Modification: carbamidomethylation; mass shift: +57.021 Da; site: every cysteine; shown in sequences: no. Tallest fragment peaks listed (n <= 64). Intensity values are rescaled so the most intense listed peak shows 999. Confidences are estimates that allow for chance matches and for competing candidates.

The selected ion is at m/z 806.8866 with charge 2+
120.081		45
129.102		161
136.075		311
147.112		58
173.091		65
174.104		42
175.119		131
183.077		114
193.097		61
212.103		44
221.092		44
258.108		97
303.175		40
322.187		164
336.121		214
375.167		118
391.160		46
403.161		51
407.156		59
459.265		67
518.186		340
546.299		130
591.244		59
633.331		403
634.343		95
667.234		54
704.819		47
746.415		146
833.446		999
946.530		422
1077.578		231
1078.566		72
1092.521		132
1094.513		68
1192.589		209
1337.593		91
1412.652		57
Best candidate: EAGYDMISLSSGVQR, probability 99%
Mods: none
Molecular formula: C67H109N19O25S
Calculated monoisotopic mass: 1611.7563 Da
Matched intensity: 76%
Bond coverage: 11 of 14
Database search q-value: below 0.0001
Protein match: Acetyltransferase (BATR1942_02345, A0ABN3Z633)
Protein positions: 104-118
Taxon: Bacillus atrophaeus
Residues whose order the peaks leave open: E1-G3, G12-V13
Interpreted peaks:
120.081		45 ?
129.102		161 ?
136.075		311 Imm-Y
147.112		58 ?
173.091		65 a2
174.104		42 ?
175.119		131 y1
183.077		114 b2-H2O
193.097		61 internal GY-CO
212.103		44 ?
221.092		44 internal GY
258.108		97 b3
303.175		40 y2
322.187		164 ?
336.121		214 internal GYD
375.167		118 ?
391.160		46 ?
403.161		51 b4-H2O
407.156		59 internal AGYD
459.265		67 y4
518.186		340 b5-H2O
546.299		130 y5
591.244		59 ?
633.331		403 y6
634.343		95 ?
667.234		54 b6
704.819		47 ?
746.415		146 y7
833.446		999 y8
946.530		422 y9
1077.578		231 y10
1078.566		72 ?
1092.521		132 ?
1094.513		68 ?
1192.589		209 y11
1337.593		91 ?
1412.652		57 ?

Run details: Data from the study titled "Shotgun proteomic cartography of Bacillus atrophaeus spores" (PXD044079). The sample is from Bacillus atrophaeus ATCC 9372. Sample details: strain: ATCC 9372; material: spores; extract: SDS-PAGE single band, trypsin digest. The peptides come from proteins digested with trypsin. Which instrument? Q Exactive HF.